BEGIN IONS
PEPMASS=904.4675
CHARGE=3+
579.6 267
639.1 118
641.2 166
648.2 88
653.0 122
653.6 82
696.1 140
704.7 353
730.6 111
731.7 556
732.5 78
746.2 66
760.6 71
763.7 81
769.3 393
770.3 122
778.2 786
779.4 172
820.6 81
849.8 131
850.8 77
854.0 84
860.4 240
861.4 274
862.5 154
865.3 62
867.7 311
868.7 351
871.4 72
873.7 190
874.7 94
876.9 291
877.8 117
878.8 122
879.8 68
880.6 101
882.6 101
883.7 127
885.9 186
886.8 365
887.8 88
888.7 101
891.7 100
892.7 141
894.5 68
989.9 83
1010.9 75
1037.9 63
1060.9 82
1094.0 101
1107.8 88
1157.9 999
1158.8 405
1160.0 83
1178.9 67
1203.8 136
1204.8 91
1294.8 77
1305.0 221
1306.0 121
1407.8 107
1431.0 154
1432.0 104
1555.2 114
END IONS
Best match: RLYQM(ox)QSNGSLLFPAINVNDSVTK
P(correct): 90%
Modifications: oxidation on M5; Error: +2.1 ppm; Explained intensity: 41%; Bond coverage: 7 of 23; Measured neutral mass: 2710.381 Da; Order taken from the database: R1-N8, G9-L11, N17-K24
Peak assignments:
m/z 876.9: y8
m/z 989.9: y9
m/z 1060.9: y10
m/z 1157.9: y11
m/z 579.6: y11^2
m/z 1305.0: y12
m/z 653.0: y12^2
m/z 1037.9: b8
m/z 1294.8: b11
m/z 648.2: b11^2
m/z 1407.8: b12
m/z 704.7: b12^2
m/z 778.2: b13^2
m/z 769.3: b13-H2O^2
m/z 877.8: y8 isotope
m/z 1158.8: y11 isotope
m/z 1306.0: y12 isotope

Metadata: The sample was sourced from Selaginella moellendorffii. The sample: run type: fraction series; material: green tissue; extract: native protein extract, size exclusion chromatography; fraction: SEC fraction 20. Enzymatic digestion was performed using trypsin. Instrument: Orbitrap Fusion Lumos. The fragment scans are low resolution (about ±0.5 m/z).